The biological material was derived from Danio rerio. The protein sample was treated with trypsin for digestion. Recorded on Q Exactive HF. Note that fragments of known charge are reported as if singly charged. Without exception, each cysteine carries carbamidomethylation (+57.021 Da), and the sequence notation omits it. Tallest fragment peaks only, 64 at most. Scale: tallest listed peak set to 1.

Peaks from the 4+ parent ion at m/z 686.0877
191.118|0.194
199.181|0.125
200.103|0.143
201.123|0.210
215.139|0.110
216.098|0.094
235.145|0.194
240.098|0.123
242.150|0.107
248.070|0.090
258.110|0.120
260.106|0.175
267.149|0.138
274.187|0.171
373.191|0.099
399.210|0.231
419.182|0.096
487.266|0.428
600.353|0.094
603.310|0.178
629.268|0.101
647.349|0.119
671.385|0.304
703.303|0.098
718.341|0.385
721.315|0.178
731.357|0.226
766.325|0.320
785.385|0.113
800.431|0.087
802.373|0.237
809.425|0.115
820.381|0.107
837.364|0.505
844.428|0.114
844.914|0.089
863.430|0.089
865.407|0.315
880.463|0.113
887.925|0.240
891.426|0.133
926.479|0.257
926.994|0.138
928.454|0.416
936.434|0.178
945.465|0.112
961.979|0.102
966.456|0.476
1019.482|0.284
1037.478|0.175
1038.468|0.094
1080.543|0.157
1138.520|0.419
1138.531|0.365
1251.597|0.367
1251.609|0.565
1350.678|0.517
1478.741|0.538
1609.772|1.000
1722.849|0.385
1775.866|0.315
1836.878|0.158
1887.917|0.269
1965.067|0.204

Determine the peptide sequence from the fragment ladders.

Precursor at m/z 686.0877 and 4+, hence neutral mass 2740.322 Da.

The y-ion series, read from the C-terminus, with a start of 19.018 (water plus a proton):
y(n) 399.210: +380.192 = a gap (residues unknown)
y(n) 629.268: +230.058 = possibly D + D
y(n) 766.325: +137.057 = H
y(n) 837.364: +71.039 = A
y(n) 936.434: +99.070 = V
y(n) 1037.478: +101.044 = T
y(n) 1138.520: +101.042 = T
y(n) 1251.609: +113.089 = L/I
y(n) 1350.678: +99.069 = V
y(n) 1478.741: +128.063 = Q
y(n) 1609.772: +131.031 = M
y(n) 1722.849: +113.077 = L/I
Whole peptide (MH+) minus the last y ion: 1018.48 = a gap (residues unknown)

For the b series, read from the N-terminus and start from a proton (1.007):
b(n) 721.315: +720.308 = a gap (residues unknown)
b(n) 820.381: +99.066 = V
b(n) 891.426: +71.045 = A
b(n) 1019.482: +128.056 = Q

These steps get as far as <720.308>VAQLMQVLTTVAH<230.058><380.192>, leaving the gaps open. Mass does not tell L from I, so L stands for either.

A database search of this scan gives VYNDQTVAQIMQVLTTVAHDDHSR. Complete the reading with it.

Gap 720.308 -> VYNDQT (720.308)
Gap 230.058 -> DD (230.054)
Gap 380.192 -> HSR (380.192)
Peptide mass: 2740.324 Da (calculated).

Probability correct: 0.99
Peak annotations: 399.210 [y3+], 629.268 [y5+], 766.325 [y6+], 837.364 [y7+], 419.182 [y7++], 936.434 [y8+], 1037.478 [y9+], 1138.520 [y10+], 1251.609 [y11+], 1350.678 [y12+], 1478.741 [y13+], 1609.772 [y14+], 1722.849 [y15+], 721.315 [b6+], 820.381 [b7+], 891.426 [b8+], 1019.482 [b9+], 731.357 [y13-NH3++], 703.303 [b6-H2O+], 802.373 [b7-H2O+], 1887.917 [b17-NH3+], 235.145 [a2+], 863.430 [a8+], 200.103 [int(AQ)], 201.123 [int(TV)], 215.139 [int(LT)], 242.150 [int(QI)], 260.106 [int(MQ)], 373.191 [int(QIM)]